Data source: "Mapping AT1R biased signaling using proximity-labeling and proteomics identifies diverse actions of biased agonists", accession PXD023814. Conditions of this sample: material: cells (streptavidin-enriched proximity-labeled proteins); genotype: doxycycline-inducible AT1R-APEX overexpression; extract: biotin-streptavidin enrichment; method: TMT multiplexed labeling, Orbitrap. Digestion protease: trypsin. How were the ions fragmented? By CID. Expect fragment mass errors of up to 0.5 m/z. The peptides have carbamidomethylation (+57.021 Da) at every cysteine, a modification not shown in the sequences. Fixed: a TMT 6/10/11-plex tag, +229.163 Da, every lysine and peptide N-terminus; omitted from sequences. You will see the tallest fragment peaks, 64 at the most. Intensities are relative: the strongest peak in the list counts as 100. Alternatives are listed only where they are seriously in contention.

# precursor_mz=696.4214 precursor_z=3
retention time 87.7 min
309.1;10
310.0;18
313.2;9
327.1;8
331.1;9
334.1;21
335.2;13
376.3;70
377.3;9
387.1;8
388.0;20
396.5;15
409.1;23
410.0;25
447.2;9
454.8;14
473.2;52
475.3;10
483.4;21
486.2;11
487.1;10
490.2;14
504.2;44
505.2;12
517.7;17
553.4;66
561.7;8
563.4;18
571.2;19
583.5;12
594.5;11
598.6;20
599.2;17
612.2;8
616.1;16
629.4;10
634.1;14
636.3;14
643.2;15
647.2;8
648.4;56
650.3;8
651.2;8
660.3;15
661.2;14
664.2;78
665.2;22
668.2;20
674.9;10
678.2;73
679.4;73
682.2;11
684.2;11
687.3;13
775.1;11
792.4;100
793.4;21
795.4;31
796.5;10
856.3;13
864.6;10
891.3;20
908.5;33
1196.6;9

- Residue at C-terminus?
  K = lysine.

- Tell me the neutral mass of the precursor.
  Result 2086.242 Da; calc: (m/z − 1.00728) × 3.

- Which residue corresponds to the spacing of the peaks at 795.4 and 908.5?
  The distance between the peaks is 113.1, which fits the residue mass of leucine or isoleucine (L/I), 113.1.

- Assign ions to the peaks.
  792.4  y4 or b12++
664.2  y3
376.3  y1
648.4  b10++
504.2  y2
908.5  b6
795.4  b5
665.2  y3 isotope
483.4  b7++
891.3  y5
563.4  b8++
856.3  b13++
505.2  y2 isotope
486.2  y2-H2O
796.5  b5 isotope
1196.6  b9
377.3  y1 isotope
647.2  y3-NH3 or y9++
561.7  y7++

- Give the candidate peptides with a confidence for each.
  1. LLLLLLGCAVQCQK - 99%

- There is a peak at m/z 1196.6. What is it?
  For m/z 1196.6, the assignment is b9: the first 9 residues (LLLLLLGCA), charge 1+.

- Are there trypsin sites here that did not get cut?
  No missed cleavages.

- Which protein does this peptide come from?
  Girdin (CCDC88A, Q3V6T2), residues 124 to 137.